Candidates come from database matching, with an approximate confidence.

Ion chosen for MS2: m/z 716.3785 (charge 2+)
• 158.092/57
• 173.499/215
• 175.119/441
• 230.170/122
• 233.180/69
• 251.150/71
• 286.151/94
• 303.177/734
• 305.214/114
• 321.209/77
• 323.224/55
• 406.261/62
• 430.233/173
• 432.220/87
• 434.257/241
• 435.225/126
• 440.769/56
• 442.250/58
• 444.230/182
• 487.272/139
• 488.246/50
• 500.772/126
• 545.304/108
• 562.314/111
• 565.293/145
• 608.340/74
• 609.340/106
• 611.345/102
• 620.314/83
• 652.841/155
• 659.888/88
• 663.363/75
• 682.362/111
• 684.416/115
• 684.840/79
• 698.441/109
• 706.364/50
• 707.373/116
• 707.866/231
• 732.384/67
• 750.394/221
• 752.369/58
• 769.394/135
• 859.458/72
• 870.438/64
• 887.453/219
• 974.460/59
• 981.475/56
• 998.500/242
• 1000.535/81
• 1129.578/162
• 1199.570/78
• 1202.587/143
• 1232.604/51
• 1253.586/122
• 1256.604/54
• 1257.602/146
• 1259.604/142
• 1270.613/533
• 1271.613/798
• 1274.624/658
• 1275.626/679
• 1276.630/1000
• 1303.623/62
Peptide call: [TMTpro]-EQTSHLEQR
How sure: secure
Formula: C53[13C]7H99N17[15N]2O21
Monoisotopic mass: 1430.7438 Da
Matched intensity: 42%
Observed mass: 1430.742 Da
Fragment assignments: 175.119 is y1 | 303.177 is y2 | 432.220 is y3 | 545.304 is y4 | 682.362 is y5 | 769.394 is y6 | 870.438 is y7 | 998.500 is y8 | 434.257 is b1 | 562.314 is b2 | 663.363 is b3 | 750.394 is b4 | 887.453 is b5 | 444.230 is b5^2 | 1000.535 is b6 | 500.772 is b6^2 | 1129.578 is b7 | 565.293 is b7^2 | 158.092 is y1-17 | 286.151 is y2-17 | 752.369 is y6-17 | 981.475 is y8-17 | 732.384 is b4-18 | 435.225 is b5-18^2 | 620.314 is b8-18^2 | 406.261 is a1 | 859.458 is a5 | 707.373 is parent-18^2 | 707.866 is parent-17^2 | 305.214 is cleaved tag

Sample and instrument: Source organism: Rattus norvegicus. The sample: material: whole brain. Proteins were digested with trypsin. Acquisition details: instrument Orbitrap Fusion, fragmentation HCD.